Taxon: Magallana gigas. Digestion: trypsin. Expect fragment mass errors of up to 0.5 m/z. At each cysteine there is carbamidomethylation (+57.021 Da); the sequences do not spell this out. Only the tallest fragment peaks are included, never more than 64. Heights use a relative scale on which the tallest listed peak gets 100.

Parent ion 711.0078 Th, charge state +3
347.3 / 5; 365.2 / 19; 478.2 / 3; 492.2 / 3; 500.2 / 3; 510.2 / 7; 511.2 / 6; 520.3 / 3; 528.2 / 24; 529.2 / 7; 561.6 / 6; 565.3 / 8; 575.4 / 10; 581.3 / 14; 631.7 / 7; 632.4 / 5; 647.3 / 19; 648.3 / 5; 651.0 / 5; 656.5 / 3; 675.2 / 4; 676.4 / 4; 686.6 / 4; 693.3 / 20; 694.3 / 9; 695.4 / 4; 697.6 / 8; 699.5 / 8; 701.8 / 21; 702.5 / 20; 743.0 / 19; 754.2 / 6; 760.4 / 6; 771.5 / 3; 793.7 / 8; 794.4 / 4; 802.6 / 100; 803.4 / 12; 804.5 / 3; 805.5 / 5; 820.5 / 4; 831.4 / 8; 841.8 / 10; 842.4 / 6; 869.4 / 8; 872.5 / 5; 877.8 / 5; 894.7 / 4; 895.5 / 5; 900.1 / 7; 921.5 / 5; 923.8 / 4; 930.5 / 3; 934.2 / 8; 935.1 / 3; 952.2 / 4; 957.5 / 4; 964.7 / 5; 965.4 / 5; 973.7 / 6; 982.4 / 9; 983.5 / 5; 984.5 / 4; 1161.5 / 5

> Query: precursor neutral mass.
Using (m/z − 1.00728) × 3, the mass is 2130.002 Da.

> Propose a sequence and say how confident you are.
NADNIPLMIGNM[+15.9949]AIGNWDR, probability 99%

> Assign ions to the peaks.
y(5) at 647.3; y(6) at 760.4; y(7) at 831.4; y(10)^2 at 575.4; y(14)^2 at 802.6; b(5) at 528.2; b(8) at 869.4; b(9) at 982.4; b(10)^2 at 520.3; b(14)^2 at 743.0; b(5)-H2O at 510.2; b(5)+i at 529.2; y(5)+i at 648.3; b(9)+i at 983.5

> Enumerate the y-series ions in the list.
y5, y6, y7, y10 and y14.

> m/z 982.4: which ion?
The peak at m/z 982.4 comes from b(9), that is, the first 9 residues (NADNIPLMI), charge 1+.

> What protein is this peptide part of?
Mitochondrial-processing peptidase subunit beta (A0A8W8LKQ2), residues 296 to 314; the same sequence is also encoded elsewhere (other genes: 8).